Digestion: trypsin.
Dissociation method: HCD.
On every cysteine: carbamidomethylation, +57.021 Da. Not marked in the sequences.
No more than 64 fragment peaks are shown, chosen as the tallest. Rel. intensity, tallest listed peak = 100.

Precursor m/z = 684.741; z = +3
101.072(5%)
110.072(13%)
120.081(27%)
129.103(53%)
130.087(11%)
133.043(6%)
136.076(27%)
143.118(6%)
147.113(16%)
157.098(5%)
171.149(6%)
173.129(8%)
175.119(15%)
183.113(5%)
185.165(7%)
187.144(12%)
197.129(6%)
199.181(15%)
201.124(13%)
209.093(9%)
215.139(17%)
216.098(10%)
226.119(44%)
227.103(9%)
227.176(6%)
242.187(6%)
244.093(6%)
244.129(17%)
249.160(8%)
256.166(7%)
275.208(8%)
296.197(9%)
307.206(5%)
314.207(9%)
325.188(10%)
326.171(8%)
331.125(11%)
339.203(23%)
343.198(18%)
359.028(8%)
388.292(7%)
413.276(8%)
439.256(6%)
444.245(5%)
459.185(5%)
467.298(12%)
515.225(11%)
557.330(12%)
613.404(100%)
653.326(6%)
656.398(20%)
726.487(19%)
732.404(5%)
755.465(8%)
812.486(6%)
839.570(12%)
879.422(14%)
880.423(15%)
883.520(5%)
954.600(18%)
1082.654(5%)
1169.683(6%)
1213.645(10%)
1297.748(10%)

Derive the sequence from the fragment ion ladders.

The neutral mass of the precursor (m/z 684.741, 3+) is 2051.201 Da.

From a start of water plus a proton (19.018), the y ions read from the C-terminal end:
y1 147.113: +128.095 = K
y2 275.208: +128.095 = K
y3 388.292: +113.084 = L/I
y5 613.404: +225.112 = a gap (could be P + Q, in either order)
y6 726.487: +113.083 = L/I
y7 839.570: +113.083 = L/I
y8 954.600: +115.030 = D
y9 1082.654: +128.054 = Q
y10 1169.683: +87.029 = S
y 1297.748: +128.065 = a gap (could be Q, or A + G, in either order)
The last y ion falls 754.46 short of MH+, which corresponds to an unread stretch

From a start of one proton (1.007), the b ions read from the N-terminal end:
b2 244.129: +243.122 = a gap (could be D + K, or R + S, in either order)
b3 343.198: +99.069 = V
b4 444.245: +101.047 = T
b5 557.330: +113.085 = L/I
b6 656.398: +99.068 = V
b7 755.465: +99.067 = V
b8 812.486: +57.021 = G
b9 883.520: +71.034 = A
b 1213.645: +330.125 = an unread stretch

From these steps alone: (243.122 Da)VTLVVGASQDLL(225.112 Da)LKK. Each L may be isoleucine.

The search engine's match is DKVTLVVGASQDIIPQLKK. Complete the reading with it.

243.122: DK, 243.122 by calculation
225.112: PQ, 225.111 by calculation
The peptide's calculated mass is 2051.199 Da.

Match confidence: confident
Annotated peaks: 613.404 (y5) | 129.103 (y1-H2O) | 226.119 (b2-H2O) | 339.203 (internal IPQ) | 656.398 (b6) | 726.487 (y6) | 954.600 (y8) | 343.198 (b3) | 244.129 (b2) | 215.139 (internal TL) | 147.113 (y1) | 199.181 (internal II-CO) | 201.124 (internal VT) | 467.298 (internal PQLK) | 187.144 (internal TL-CO) | 839.570 (y7) | 557.330 (b5) | 130.087 (y1-NH3) | 331.125 (internal SQD) | 325.188 (b3-H2O) | 216.098 (internal SQ) | 1297.748 (y12) | 1213.645 (b12) | 314.207 (internal VTL) | 296.197 (internal VTL-H2O) | 227.103 (b2-NH3) | 755.465 (b7) | 173.129 (internal VT-CO) | 275.208 (y2) | 326.171 (b3-NH3) | 413.276 (internal VTLV) | 388.292 (y3) | 256.166 (internal VVG) | 812.486 (b8) | 439.256 (internal DIIP) | 244.093 (internal QD) | 1169.683 (y10) | 197.129 (internal TL-H2O) | 242.187 (internal LK) | 227.176 (internal II) | 101.072 (immonium Q) | 1082.654 (y9) | 183.113 (internal VT-H2O) | 157.098 (internal VG) | 307.206 (y5(2+)) | 883.520 (b9) | 444.245 (b4)